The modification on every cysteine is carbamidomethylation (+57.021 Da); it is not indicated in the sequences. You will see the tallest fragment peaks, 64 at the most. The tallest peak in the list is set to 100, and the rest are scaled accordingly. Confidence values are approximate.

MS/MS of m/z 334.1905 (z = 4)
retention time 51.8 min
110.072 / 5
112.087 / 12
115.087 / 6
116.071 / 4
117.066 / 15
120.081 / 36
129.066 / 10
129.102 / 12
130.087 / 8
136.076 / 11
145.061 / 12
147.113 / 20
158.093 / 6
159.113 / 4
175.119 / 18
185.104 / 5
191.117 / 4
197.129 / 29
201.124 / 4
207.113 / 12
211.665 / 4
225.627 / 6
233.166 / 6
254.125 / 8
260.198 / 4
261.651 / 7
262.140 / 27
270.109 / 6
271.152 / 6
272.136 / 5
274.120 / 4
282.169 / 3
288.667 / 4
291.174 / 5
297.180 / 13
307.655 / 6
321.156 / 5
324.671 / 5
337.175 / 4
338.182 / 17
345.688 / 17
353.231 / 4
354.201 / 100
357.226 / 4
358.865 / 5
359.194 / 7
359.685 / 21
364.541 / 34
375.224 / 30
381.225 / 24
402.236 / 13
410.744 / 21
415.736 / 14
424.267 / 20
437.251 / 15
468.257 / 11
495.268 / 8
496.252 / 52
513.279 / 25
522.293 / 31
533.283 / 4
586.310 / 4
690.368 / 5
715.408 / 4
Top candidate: EIRDINRVYR
Match confidence: 0.99
Monoisotopic mass: 1332.7262 Da | Error: +5.0 ppm | Backbone bonds with an ion: 9 of 9 | Protein: Annexin A1 (ANXA1, P04083) | Residues: 148-157 | Observed mass: 1332.733 Da | Order taken from the database: none
Annotation: 112.09: R-NH3 immonium | 136.08: Y immonium | 158.09: y1-NH3 | 175.12: y1 | 191.12: b3-H2O++ | 271.15: internal NR | 272.14: internal RD | 288.67: y4-NH3++ | 297.18: y4++ | 321.16: y2-NH3 | 338.18: y2 | 345.69: y5-NH3++ | 354.20: y5++ | 364.54: y8+++ | 381.23: b3-H2O | 402.24: y9+++ | 410.74: y6++ | 437.25: y3 | 468.26: y7++ | 496.25: b4-H2O | 533.28: internal NRVY | 690.37: y5-NH3

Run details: Taxon: Homo sapiens. The sample: material: stimulated saliva; extract: LysC and trypsin digest; method: nano-LC C18 reversed phase, Q Exactive HF, top12 DDA HCD. Digestion protease: trypsin. Which fragmentation method? HCD.